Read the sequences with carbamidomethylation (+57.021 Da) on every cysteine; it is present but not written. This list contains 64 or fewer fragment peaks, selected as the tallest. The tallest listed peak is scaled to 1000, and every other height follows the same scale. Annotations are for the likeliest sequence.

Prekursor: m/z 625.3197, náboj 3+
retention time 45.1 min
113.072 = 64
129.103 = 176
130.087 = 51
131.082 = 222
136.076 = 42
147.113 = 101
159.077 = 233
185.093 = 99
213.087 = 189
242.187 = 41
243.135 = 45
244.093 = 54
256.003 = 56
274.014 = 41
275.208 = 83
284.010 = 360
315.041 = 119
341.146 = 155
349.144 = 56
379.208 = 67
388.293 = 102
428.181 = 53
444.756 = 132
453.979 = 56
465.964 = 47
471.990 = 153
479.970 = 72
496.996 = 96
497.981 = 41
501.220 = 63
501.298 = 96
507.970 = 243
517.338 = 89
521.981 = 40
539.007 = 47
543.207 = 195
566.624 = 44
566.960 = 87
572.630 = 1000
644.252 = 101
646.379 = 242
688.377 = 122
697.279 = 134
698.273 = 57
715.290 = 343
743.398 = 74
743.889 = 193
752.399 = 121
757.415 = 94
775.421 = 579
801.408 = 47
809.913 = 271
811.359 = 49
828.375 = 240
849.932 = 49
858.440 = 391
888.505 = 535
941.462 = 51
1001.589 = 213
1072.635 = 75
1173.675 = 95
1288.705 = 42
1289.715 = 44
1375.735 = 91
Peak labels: y1 at 147.113, y2 at 275.208, y3 at 388.293, y4 at 517.338, y5 at 646.379, y6 at 775.421, y7 at 888.505, y7 2+ at 444.756, y8 at 1001.589, y8 2+ at 501.298, y9 at 1072.635, y10 at 1173.675, y11 at 1288.705, y12 at 1375.735, y12 2+ at 688.377, y13 2+ at 752.399, y14 2+ at 809.913, y15 2+ at 858.440, y15 3+ at 572.630, b2 at 159.077, y1-H2O at 129.103, y1-NH3 at 130.087, y6-H2O at 757.415, y6-H2O 2+ at 379.208, y13-H2O 2+ at 743.398, y13-NH3 2+ at 743.889, y14-NH3 2+ at 801.408, y15-NH3 2+ at 849.932, a2 at 131.082, internal SP at 185.093, internal PD at 213.087, internal LK at 242.187, internal LE at 243.135, internal DQ at 244.093, internal PDQ at 341.146, internal SPDQ at 428.181, internal LEEE at 501.220, internal PDQSD at 543.207, internal PDQSDT at 644.252, y11 isotope at 1289.715
Top hit: ASPDQSDTALLEEELKK
Assignment confidence: confident, 99%
Modifications: none
Molecular formula: C79H132N20O32
Precursor mass error: +3.0 ppm
Cleavages seen: 15 of 16
Protein match: Glucose 1,6-bisphosphate synthase (PGM2L1, Q6PCE3)
Residues: 584-600
Taxon: Homo sapiens
Observed mass: 1872.937 Da
Stretches of unproven order: A1-S2

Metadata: Taxon: Homo sapiens. Fragmentation was carried out by HCD.